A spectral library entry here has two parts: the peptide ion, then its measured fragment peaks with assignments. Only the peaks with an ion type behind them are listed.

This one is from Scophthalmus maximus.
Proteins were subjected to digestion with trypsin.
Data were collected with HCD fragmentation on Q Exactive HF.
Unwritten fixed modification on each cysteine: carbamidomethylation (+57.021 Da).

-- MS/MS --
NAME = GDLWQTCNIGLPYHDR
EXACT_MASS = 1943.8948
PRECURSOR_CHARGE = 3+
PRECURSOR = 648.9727
#1 110.071	5 <imm. H>
#2 159.092	63 <imm. W>
#3 173.055	5 <b2>
#4 175.119	13 <y1>
#5 262.085	7 <int. TC>
#6 275.080	5 <int. CN>
#7 286.140	11 <b3>
#8 290.146	6 <y2>
#9 300.171	6 <int. LW>
#10 315.144	6 <int. WQ>
#11 344.164	21 <y5++>
#12 376.128	5 <int. TCN>
#13 427.204	14 <y3>
#14 444.226	6 <a4>
#15 472.220	9 <b4>
#16 590.266	8 <y4>
#17 622.796	8 <y10++>
#18 673.322	18 <y11++>
#19 687.321	100 <y5>
#20 728.343	17 <y12-H2O++>
#21 728.840	26 <y12-NH3++>
#22 737.350	17 <y12++>
#23 800.410	8 <y6>
#24 821.876	6 <y13-NH3++>
#25 830.388	12 <y13++>
#26 857.426	56 <y7>
#27 970.511	9 <y8>
#28 1084.554	11 <y9>
#29 1244.590	6 <y10>
#30 1345.638	6 <y11>
Reliability: 0.99

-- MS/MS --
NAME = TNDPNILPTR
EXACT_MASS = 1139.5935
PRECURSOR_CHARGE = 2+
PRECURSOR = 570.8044
#1 175.119	4 <y1>
#2 188.103	3 <a2>
#3 199.072	3 <b2-NH3>
#4 212.103	9 <int. PN>
#5 216.098	26 <b2>
#6 230.079	4 <int. ND>
#7 259.141	2 <y2-NH3>
#8 313.116	4 <b3-H2O>
#9 314.098	10 <b3-NH3>
#10 325.187	8 <int. PNI>
#11 327.130	3 <int. NDP>
#12 331.125	23 <b3>
#13 356.193	3 <y3-NH3>
#14 373.219	44 <y3>
#15 405.745	28 <y7++>
#16 440.217	3 <int. DPNI>
#17 463.259	3 <y8++>
#18 486.303	42 <y4>
#19 525.192	5 <b5-NH3>
#20 562.290	4 <precursor-NH3++>
#21 599.387	13 <y5>
#22 655.301	6 <b6>
#23 713.430	16 <y6>
#24 768.393	3 <b7>
#25 793.461	3 <y7-NH3>
#26 810.483	100 <y7>
#27 925.511	26 <y8>
Reliability: 0.99